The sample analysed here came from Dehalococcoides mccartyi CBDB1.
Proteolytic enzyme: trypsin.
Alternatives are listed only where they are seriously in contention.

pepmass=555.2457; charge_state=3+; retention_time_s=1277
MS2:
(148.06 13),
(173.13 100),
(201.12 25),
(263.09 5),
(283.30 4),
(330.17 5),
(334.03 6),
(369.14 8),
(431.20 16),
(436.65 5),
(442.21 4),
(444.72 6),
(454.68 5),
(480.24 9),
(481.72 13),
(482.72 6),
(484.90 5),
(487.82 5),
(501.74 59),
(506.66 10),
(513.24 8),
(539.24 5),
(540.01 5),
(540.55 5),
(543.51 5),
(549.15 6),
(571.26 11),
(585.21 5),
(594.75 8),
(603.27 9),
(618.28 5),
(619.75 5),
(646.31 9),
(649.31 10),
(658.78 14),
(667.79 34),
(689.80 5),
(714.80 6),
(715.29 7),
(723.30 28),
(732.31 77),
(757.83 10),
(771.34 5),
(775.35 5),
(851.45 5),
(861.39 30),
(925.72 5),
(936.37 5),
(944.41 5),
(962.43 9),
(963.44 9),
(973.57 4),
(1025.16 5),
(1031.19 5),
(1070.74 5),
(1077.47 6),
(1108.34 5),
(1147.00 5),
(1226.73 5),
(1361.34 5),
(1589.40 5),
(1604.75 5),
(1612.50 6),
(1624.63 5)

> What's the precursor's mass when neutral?
A neutral mass of 1662.715 Da follows from (m/z − 1.00728) × 3.

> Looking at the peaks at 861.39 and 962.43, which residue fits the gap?
Measured gap 101.04 versus residue mass 101.05: a match to threonine (T).

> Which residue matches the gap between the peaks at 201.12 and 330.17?
The gap comes to 129.05. The residue that fits is glutamate (E), residue mass 129.04.

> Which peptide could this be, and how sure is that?
SLEEQDTPDC[Carbamidomethyl]REGK
How sure: 99%
Other candidates: none

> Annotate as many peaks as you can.
a2 (173.13), b2 (201.12), b3 (330.17), y7^2 (431.20), y8^2 (481.72), y9^2 (539.24), y10-NH3^2 (594.75), y10^2 (603.27), y5 (649.31), y11-H2O^2 (658.78), y11^2 (667.79), y12-H2O^2 (723.30), y12^2 (732.31), y7 (861.39), y8 (962.43), y8+i (963.44), y9 (1077.47)

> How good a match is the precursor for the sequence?
The error is -0.2 ppm relative to the theoretical m/z of 555.2458.

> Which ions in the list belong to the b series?
b2 and b3.

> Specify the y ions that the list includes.
y5, y7, y8, y9, y10, y11 and y12.

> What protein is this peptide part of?
Radical SAM domain protein (cbdbA1727, A0A916KP10), residues 577 to 590.